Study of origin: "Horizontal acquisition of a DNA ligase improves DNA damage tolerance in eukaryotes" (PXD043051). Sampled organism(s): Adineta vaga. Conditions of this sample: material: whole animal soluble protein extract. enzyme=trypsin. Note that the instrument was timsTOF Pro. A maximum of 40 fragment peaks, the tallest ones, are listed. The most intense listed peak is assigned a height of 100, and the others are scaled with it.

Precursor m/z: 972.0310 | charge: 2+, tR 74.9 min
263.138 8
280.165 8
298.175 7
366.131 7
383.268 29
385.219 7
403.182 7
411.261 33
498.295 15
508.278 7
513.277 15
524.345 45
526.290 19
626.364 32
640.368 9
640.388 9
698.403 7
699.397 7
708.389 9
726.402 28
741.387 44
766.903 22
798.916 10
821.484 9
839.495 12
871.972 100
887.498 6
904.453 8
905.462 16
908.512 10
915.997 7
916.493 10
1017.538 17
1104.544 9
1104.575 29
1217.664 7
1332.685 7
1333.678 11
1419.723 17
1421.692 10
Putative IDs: {"LSPLISDLSLYDIQHTK": "confident, 99%"}
Precursor error: +3.2 ppm
Explained intensity: 78%
Cleavages seen: 13 of 16
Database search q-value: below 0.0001
Order not fixed by the main ion series: L1-S2, H15-K17
What each peak is:
385.219 y3
513.277 y4
626.364 y5
741.387 y6
904.453 y7
1017.538 y8
1104.575 y9
1217.664 y10
1332.685 y11
1419.723 y12
766.903 y13^2
871.972 y15^2
298.175 b3
411.261 b4
524.345 b5
726.402 b7
839.495 b8
280.165 b3-H2O
708.389 b7-H2O
821.484 b8-H2O
908.512 b9-H2O
383.268 a4
403.182 SDLS internal
526.290 PLISD internal